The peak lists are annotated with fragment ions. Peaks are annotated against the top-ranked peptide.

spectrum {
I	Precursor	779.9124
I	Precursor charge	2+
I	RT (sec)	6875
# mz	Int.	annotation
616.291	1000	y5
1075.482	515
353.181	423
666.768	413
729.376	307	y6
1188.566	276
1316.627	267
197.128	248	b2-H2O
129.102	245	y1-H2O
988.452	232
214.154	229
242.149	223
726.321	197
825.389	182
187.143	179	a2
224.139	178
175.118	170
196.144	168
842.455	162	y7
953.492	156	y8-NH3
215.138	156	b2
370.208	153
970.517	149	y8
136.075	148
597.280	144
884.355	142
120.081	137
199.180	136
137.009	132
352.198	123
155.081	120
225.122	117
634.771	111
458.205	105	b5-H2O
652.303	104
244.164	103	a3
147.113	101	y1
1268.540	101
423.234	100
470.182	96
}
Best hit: LTGCTIQLLPEQDK
Confidence in the match: probable, 90%
Chemical formula: C67H115N17O23S | Monoisotopic mass: 1557.8072 Da | Precursor mass error: +1.9 ppm | Explained intensity: 35% | Bond coverage: 6 of 13 | Neutral mass: 1557.810 Da | Residues the ladder does not order: L1-T2, G3-I6, P10-D13

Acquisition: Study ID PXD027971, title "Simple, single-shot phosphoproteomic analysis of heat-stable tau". Organisms in this study: Macaca mulatta and Rattus norvegicus. The study develops an antibody-free, single-shot LC-MS/MS method to profile phosphorylation across the whole heat-stable tau protein, first in young versus aged rat frontal cortex and then in rhesus macaque prefrontal cortex. Macaques of different ages, young (<18 years) and aged (>18 years), including an aged animal with known low tau phosphorylation, were analysed. Each sample was run as total lysate and after TiO2 phosphopeptide enrichment, using either DTT or TCEP reduction. Experimental condition: material: dorsolateral prefrontal cortex; time: 15.5 years of age; age group: young; extract: heat-stable fraction, total lysate (unenriched). Proteolytic enzyme: trypsin. Instrument of acquisition: Q Exactive.